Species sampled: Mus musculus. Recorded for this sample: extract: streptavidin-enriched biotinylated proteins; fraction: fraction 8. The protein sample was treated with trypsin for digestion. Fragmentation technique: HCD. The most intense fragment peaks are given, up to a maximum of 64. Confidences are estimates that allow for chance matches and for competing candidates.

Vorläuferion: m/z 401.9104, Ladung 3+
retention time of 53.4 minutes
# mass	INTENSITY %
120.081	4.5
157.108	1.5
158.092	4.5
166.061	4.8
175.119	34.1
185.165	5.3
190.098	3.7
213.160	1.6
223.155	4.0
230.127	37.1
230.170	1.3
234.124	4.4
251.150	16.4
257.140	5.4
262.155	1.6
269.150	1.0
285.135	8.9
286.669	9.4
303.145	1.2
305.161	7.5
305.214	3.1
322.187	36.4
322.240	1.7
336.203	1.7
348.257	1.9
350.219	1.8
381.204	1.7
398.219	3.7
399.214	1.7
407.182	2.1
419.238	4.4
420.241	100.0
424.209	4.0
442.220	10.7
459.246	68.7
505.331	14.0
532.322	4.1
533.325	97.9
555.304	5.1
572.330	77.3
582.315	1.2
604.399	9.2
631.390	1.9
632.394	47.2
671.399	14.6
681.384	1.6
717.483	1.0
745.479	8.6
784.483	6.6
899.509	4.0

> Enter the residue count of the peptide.
7 residues long.

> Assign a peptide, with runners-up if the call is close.
(tmtpro)-DLVLHFR
Posterior probability: 99%
Alternatives: none found

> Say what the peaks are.
* 420.241 = b1
* 533.325 = b2
* 572.330 = y4
* 459.246 = y3
* 632.394 = b3
* 230.127 = y3 2+
* 322.187 = y2
* 175.119 = y1
* 251.150 = int(LH)
* 671.399 = y5
* 505.331 = a2
* 442.220 = y3-NH3
* 286.669 = y4 2+
* 604.399 = a3
* 285.135 = int(HF)
* 745.479 = b4
* 305.161 = y2-NH3
* 784.483 = y6
* 257.140 = int(HF-CO)
* 185.165 = int(LV-CO)
* 555.304 = y4-NH3
* 158.092 = y1-NH3
* 120.081 = F immonium
* 223.155 = int(LH-CO)
* 398.219 = int(LHF)
* 305.214 = intact tag
* 350.219 = int(VLH)
* 336.203 = y5 2+
* 213.160 = int(LV)
* 157.108 = y1-H2O
* 717.483 = a4